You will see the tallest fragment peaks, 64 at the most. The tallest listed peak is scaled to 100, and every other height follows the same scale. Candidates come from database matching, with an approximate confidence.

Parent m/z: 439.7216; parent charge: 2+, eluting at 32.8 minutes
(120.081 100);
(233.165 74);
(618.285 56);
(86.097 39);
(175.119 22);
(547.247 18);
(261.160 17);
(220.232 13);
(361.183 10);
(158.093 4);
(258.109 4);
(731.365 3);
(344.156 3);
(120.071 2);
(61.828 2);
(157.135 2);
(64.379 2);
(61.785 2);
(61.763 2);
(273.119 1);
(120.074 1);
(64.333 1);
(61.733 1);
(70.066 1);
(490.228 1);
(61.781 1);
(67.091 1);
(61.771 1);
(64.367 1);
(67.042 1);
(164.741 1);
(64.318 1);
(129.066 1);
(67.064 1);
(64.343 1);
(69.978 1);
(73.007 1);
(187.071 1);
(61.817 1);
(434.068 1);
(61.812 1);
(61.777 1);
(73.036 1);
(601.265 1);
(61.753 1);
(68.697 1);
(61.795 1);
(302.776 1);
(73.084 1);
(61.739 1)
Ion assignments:
120.08 → immonium F
233.17 → a2
618.29 → y6
86.10 → immonium L/I
175.12 → y1
547.25 → y5
261.16 → b2
361.18 → y3
158.09 → y1-NH3
258.11 → internal-AGE
731.37 → y7
344.16 → y3-NH3
273.12 → y2-NH3
490.23 → y4
129.07 → internal-AG
187.07 → internal-GE
Possible sequences:
- FLAGEADR, high, 99%
Modified residues: none
Error: -0.8 ppm
Explained intensity: 86%
Bond coverage: 6 of 7
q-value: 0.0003
Precursor neutral mass: 877.429 Da
Order not shown by the fragments: A6-D7

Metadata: The material is from Drosophila melanogaster. Dissected flight muscle (30 flies per sample) processed with iST kit (trypsin); peptides separated on 25 cm C18 nanoLC column, 100 min gradient; Q Exactive HF, data-dependent top-10 acquisition, label-free. Recorded for this sample: material: flight muscle. Enzyme used for proteolysis: trypsin. The mass spectrometer used was Q Exactive HF, with HCD as the fragmentation method.